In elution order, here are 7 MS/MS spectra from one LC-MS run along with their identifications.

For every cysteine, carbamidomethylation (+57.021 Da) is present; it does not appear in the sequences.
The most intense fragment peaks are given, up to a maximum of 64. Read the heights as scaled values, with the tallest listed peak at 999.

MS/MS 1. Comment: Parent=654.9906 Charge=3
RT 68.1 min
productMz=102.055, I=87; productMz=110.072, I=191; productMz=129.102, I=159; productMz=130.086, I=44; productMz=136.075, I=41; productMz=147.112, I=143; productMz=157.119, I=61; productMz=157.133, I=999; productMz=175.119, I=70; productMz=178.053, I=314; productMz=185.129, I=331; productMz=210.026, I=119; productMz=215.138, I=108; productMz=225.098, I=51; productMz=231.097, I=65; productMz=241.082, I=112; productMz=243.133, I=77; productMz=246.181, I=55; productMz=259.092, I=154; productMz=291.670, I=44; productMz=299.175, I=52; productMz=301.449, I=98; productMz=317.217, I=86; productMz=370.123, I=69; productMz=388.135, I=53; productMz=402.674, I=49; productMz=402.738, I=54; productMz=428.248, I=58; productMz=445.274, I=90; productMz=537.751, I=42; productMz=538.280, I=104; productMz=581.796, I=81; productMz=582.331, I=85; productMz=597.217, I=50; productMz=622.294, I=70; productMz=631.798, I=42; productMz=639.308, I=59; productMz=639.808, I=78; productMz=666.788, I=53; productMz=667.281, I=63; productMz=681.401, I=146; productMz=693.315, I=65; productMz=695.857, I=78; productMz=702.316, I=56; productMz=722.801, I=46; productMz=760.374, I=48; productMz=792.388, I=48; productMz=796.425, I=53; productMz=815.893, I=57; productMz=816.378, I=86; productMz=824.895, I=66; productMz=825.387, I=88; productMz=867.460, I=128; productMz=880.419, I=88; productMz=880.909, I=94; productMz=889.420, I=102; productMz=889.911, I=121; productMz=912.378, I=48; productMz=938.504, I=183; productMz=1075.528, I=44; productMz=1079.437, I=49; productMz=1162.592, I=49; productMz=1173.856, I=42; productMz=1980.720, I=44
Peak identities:
- 102.055: Imm-E
- 110.072: Imm-H
- 129.102: y1-H2O
- 130.086: y1-NH3
- 147.112: y1
- 157.133: a2
- 185.129: b2
- 215.138: int LE-CO
- 225.098: int SH
- 231.097: int EE-CO
- 241.082: int EE-H2O
- 243.133: int LE
- 246.181: y2
- 259.092: int EE
- 291.670: y5++
- 317.217: y3
- 370.123: int EEE-H2O
- 388.135: int EEE
- 428.248: y4-NH3
- 445.274: y4
- 538.280: y10++
- 581.796: y11++
- 582.331: y5
- 639.308: y12++
- 639.808: y12++ 13C
- 681.401: y6
- 695.857: y13++
- 760.374: y14++
- 796.425: y7
- 815.893: y15-H2O++
- 816.378: y15-NH3++
- 824.895: y15++
- 867.460: y8
- 880.419: y16-H2O++
- 880.909: y16-NH3++
- 889.420: y16++
- 938.504: y9
- 1162.592: y11
Proposed peptides:
  ALEEEIDSHAADVHQAVK via the M+1 peak | 99%
Matched intensity: 71%
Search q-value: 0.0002

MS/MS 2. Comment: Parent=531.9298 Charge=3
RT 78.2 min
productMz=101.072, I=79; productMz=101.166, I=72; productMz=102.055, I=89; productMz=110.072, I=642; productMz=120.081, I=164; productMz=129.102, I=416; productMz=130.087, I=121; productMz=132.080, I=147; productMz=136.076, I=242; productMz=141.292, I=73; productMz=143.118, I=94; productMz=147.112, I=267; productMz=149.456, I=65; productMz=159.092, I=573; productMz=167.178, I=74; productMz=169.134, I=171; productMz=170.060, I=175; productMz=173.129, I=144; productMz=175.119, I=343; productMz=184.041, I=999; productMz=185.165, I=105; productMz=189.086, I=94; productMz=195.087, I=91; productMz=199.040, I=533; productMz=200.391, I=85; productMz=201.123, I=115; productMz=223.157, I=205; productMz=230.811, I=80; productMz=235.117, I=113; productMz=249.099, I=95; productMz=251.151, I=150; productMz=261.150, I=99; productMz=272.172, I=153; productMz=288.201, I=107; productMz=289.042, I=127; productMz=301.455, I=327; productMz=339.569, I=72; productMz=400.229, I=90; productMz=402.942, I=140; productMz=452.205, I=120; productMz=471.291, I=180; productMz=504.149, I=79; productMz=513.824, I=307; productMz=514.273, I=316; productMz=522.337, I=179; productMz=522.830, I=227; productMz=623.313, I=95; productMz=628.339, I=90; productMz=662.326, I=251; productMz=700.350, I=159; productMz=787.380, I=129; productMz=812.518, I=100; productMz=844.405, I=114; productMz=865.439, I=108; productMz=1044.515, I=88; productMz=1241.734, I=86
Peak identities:
- 101.072: Imm-Q
- 110.072: Imm-H
- 159.092: Imm-W
- 175.119: y1
- 272.172: y2
- 400.229: y3
- 452.205: b3
- 514.273: y4
- 700.350: y5
- 787.380: y6
- 844.405: y7
- 1044.515: y9
Proposed peptides:
  WQHPSLGSWNQPR via the M+1 peak | 99%
Matched intensity: 27%
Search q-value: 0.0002
Source protein: Junctional cadherin 5 associated (JCAD, A0A8D1RT29)

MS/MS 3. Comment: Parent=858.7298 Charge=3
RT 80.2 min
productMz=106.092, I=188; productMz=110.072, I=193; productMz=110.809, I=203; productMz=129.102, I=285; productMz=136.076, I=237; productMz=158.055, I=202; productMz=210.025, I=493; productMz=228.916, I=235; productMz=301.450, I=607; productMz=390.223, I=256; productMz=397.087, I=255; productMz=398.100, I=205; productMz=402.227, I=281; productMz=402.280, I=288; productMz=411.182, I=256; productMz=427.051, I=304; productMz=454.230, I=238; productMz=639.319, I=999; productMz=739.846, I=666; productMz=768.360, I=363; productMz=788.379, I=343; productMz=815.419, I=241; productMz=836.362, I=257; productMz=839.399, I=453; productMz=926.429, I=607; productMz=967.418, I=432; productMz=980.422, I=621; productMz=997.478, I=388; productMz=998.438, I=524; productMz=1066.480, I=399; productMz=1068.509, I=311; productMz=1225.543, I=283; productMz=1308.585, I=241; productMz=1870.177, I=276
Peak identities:
- 110.072: Imm-H
- 136.076: Imm-Y
- 454.230: b5-H2O
- 639.319: y5
- 739.846: y14++
- 768.360: y6
- 788.379: y15++
- 839.399: y7
- 926.429: y8
- 980.422: b10-H2O
- 997.478: y9
- 998.438: b10
- 1068.509: y10
Proposed peptides:
  ESIAACHAASPPPTDAASAEPYGFR via the M+1 peak | 90%
Matched intensity: 49%
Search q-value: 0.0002

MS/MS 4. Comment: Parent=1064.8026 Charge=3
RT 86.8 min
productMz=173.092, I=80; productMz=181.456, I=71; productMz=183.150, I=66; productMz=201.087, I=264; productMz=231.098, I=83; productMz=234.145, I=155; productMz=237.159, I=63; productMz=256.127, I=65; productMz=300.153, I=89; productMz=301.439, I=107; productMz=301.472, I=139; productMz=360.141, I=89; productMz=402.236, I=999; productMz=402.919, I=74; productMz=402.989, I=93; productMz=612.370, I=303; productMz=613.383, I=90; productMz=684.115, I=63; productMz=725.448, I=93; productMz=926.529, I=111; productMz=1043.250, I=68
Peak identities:
- 173.092: a2
- 201.087: b2
- 231.098: int TE
- 234.145: y2
- 256.127: int PAS
- 300.153: b3
- 360.141: int TEE
- 402.236: y4
- 612.370: y6
- 725.448: y7
- 926.529: y9
Proposed peptides:
  AEVTEEVEDGKEDDDDEETENSLPIPASK via the M+2 peak | 90%
Matched intensity: 74%
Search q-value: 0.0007

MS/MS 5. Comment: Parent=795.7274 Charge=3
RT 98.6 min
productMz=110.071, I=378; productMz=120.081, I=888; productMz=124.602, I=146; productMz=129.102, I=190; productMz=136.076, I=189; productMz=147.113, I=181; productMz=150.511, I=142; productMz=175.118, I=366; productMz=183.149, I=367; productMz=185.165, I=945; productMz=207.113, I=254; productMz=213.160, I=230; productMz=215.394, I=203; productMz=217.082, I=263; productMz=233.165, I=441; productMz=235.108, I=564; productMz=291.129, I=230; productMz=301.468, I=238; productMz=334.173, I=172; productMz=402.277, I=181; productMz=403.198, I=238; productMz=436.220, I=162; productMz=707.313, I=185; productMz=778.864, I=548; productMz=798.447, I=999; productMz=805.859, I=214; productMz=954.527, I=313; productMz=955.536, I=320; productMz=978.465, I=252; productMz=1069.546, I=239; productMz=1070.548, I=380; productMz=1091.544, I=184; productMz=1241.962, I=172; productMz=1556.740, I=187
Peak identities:
- 110.071: Imm-H
- 129.102: y1-H2O
- 147.113: y1
- 185.165: a2
- 213.160: b2
- 707.313: y6
- 778.864: y13++
- 978.465: y17++
- 1070.548: y9
- 1556.740: y13
Proposed peptides:
  LVSEGQTLPEMEIHLQTDSEK via the M+1 peak | 90%
Matched intensity: 32%
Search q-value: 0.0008

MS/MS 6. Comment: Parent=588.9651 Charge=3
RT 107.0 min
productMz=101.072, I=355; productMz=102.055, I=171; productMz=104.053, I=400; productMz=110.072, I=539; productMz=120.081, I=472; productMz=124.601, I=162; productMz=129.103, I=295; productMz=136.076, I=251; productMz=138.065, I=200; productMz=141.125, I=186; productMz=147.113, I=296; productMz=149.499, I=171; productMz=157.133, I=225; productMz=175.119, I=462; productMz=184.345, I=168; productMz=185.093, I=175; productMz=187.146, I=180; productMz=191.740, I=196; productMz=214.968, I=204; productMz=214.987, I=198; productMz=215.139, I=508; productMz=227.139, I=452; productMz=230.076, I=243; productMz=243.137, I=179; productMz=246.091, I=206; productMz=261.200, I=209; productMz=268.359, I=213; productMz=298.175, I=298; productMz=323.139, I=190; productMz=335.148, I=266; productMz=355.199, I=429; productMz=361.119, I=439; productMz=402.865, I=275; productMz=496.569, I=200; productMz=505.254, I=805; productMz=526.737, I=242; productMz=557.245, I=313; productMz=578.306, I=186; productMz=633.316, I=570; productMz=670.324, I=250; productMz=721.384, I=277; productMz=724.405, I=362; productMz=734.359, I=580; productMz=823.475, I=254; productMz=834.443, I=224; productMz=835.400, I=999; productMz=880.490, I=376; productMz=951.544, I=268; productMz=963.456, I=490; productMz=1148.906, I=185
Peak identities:
- 101.072: Imm-Q
- 104.053: Imm-M
- 175.119: y1
- 246.091: b2
- 335.148: y2
- 361.119: b3
- 505.254: y4
- 557.245: b5-H2O
- 633.316: y5
- 670.324: b6-H2O
- 734.359: y6
- 835.400: y7
- 963.456: y8
Proposed peptides:
  MNDLTIIQTTQGLCR via the M+1 peak | 99%
Matched intensity: 39%
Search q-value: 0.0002

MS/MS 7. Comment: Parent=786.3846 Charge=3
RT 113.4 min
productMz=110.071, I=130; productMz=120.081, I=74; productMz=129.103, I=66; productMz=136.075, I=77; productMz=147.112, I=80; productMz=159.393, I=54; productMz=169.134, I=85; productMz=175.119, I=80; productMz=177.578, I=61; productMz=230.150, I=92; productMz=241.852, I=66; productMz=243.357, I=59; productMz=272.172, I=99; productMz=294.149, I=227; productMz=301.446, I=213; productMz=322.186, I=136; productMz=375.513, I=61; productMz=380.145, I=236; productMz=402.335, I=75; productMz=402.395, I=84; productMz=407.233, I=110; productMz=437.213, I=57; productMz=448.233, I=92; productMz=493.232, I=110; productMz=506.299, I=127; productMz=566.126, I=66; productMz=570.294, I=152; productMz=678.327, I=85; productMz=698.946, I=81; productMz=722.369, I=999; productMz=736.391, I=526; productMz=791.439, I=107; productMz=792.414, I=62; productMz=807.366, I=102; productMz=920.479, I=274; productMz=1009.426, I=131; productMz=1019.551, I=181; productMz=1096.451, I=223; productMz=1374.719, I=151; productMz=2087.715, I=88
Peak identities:
- 110.071: Imm-H
- 175.119: y1
- 322.186: b3
- 448.233: y3
- 678.327: y5
- 791.439: b8
- 807.366: y6
- 920.479: b9
- 1009.426: y8
- 1019.551: b10
- 1096.451: y9
Proposed peptides:
  ALHIGIADEVLQSSDETECLR via the M+1 peak | 95%
Matched intensity: 27%
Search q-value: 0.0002
Source protein: Ethylmalonyl-CoA decarboxylase (ECHDC1, A0A4X1UC77)

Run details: Derived from Sus scrofa domesticus. Peptides were generated by digestion with trypsin. Instrument and fragmentation method: Q Exactive HF, HCD.